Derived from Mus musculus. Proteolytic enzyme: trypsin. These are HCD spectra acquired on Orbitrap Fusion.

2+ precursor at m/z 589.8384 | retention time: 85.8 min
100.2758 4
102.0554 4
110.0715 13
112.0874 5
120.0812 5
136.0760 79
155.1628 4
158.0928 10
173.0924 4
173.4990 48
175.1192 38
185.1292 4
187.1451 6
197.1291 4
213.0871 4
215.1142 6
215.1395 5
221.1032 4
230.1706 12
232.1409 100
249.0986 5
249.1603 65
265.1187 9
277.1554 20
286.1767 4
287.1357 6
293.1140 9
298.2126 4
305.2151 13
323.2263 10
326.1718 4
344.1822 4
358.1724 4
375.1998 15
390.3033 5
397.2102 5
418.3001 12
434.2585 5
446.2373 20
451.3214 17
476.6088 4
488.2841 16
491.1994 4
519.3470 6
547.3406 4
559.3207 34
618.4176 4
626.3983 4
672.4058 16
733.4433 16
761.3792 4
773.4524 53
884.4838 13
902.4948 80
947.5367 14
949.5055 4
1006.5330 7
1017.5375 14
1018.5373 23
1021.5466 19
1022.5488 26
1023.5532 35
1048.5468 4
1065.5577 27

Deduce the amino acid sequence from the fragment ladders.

The 2+ precursor at m/z 589.8384 corresponds to a neutral mass of 1177.662 Da.

Start at 19.018 (water plus a proton) and follow the y series from the C-terminus:
y1 175.1192: +156.1014 = R
y2 232.1409: +57.0217 = G
y4 446.2373: +214.0964 = a mass that would fit D + V
y? 761.3792: +315.1419 = a mass that would fit E + W
How far from the last y ion to MH+? 417.29 = L/I with the terminal +304.21

b ladder, starting at 1.007 for a proton, read from the N-terminus:
b1 418.3001: +417.2928 = L/I with the terminal +304.21
b2 519.3470: +101.0469 = T
b3 618.4176: +99.0706 = V
b4 733.4433: +115.0257 = D
b6 947.5367: +214.0934 = a mass that would fit D + V
The last b ion falls 213.12 short of MH+ minus water, which corresponds to a mass that would fit G + R, or N + V

Partial sequence: (+304.21)-LTVD[214.0934 Da]GR. Mass does not tell L from I, so L stands for either.

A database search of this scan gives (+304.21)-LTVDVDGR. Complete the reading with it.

214.0934: VD, 214.095 by calculation
Total: 1177.663 Da calculated, 1177.662 Da from the precursor.

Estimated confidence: 0.99
Marked peaks: 112.09 is immonium R-NH3, 158.09 is y1-NH3, 175.12 is y1, 215.11 is y2-NH3, 232.14 is y2, 305.22 is intact tag, 390.30 is a1, 418.30 is b1, 446.24 is y4, 519.35 is b2, 618.42 is b3, 733.44 is b4, 761.38 is y7, 947.54 is b6